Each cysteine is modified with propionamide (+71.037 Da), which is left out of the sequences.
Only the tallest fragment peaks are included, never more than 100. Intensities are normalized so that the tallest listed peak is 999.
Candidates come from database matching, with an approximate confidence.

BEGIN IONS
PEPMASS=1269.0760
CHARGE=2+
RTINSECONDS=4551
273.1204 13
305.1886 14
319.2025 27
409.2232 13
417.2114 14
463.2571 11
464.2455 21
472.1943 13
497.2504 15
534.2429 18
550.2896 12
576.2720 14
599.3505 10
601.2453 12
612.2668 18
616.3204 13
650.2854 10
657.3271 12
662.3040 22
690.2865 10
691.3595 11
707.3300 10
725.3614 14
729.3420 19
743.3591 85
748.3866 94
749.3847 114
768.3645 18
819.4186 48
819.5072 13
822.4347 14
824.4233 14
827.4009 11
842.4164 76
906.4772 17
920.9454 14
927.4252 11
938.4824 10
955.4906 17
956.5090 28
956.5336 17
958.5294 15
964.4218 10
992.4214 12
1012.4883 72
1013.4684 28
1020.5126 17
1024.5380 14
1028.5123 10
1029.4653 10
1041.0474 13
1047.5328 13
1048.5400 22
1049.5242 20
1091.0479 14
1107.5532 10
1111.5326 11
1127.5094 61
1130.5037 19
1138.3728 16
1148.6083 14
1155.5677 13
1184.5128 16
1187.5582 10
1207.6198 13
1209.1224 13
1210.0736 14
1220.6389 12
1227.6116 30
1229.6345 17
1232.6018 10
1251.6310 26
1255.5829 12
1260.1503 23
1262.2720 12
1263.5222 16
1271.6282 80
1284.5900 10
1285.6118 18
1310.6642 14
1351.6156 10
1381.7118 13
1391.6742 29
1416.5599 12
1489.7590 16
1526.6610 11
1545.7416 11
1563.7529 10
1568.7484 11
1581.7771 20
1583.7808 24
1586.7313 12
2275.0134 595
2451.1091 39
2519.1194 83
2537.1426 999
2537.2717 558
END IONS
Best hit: YVPGSASMGTTMAGVDPFTGNSAYR
Probability: 0.90
Formula: C109H165N29O37S2
Mass error: +0.5 ppm
Intensity explained: 44%
Backbone bonds with an ion: 9 of 24
Protein: Phospholipase A-2-activating protein (PLAA, Q9Y263)
Location: 500-524
Species: Homo sapiens
Precursor neutral mass: 2536.137 Da
Stretches of unproven order: P3-G4, S5-S7, M8-T10, T11-V15, P17-F18, T19-S22, A23-R25
Fragment assignments: 409.2232 = y3, 417.2114 = b4, 650.2854 = y6-NH3, 662.3040 = b7, 768.3645 = y7, 1012.4883 = y9, 1127.5094 = y10, 1187.5582 = y24²⁺, 1586.7313 = y15, 2275.0134 = y23, 2537.1426 = precursor

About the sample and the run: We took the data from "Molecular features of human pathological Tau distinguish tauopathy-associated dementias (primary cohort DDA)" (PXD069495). Sample: Homo sapiens. The sample: material: cerebral cortex; clinical group: Alzheimer disease; extract: sarkosyl-insoluble fraction. Protein cleavage by trypsin. Which instrument? timsTOF Pro.